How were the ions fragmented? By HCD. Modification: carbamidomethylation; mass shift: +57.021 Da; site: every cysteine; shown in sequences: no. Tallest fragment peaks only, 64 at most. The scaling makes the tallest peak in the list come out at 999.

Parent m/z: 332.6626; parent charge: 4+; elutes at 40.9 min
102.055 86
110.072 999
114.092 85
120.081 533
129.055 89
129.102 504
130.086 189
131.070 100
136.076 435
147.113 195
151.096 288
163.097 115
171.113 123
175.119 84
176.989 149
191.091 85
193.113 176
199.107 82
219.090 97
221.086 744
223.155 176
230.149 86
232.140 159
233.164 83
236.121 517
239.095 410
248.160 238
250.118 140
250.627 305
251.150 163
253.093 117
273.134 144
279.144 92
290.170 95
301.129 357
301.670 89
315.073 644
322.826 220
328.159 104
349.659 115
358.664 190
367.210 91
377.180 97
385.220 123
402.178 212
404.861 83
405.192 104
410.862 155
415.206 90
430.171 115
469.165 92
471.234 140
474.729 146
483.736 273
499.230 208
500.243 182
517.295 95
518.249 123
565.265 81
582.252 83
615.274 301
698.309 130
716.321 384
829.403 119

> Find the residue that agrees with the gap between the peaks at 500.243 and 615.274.
A difference of 115.031 is observed; it matches aspartate (D), residue mass 115.027.

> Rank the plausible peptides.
{"PTYHITDDHTK": 0.99}

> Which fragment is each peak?
- Imm-H, 110.072
- y1-H2O, 129.102
- Imm-Y, 136.076
- y6, 716.321
- internal YH, 301.129
- y4^2, 250.627
- y5, 615.274
- y8^2, 483.736
- y2, 248.160
- y8^3, 322.826
- internal TYH, 402.178
- b4, 499.230
- y1, 147.113
- y6^2, 358.664
- y1-NH3, 130.086
- y4, 500.243
- internal HI-CO, 223.155
- y3^2, 193.113
- internal HI, 251.150
- y10^3, 410.862
- y8-H2O^2, 474.729
- internal YH-CO, 273.134
- b4^2, 250.118
- a4, 471.234
- y6-H2O, 698.309
- a2, 171.113
- y3, 385.220
- y7, 829.403
- internal DH, 253.093
- y6-H2O^2, 349.659
- prec-H2O^4, 328.159
- y9^3, 377.180
- internal TDDH, 469.165
- y3-H2O, 367.210
- y7^2, 415.206
- y2-H2O, 230.149
- b2, 199.107
- y9^2, 565.265

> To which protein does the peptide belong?
Cyclic GMP-AMP phosphodiesterase SMPDL3A (SMPDL3A, Q92484), residues 50 to 60.

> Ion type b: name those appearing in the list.
b2 and b4.

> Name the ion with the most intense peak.
The signal at m/z 110.072 is annotated Imm-H: the immonium ion of histidine.

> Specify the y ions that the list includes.
y1, y2, y3, y4, y5, y6, y7, y8, y9 and y10.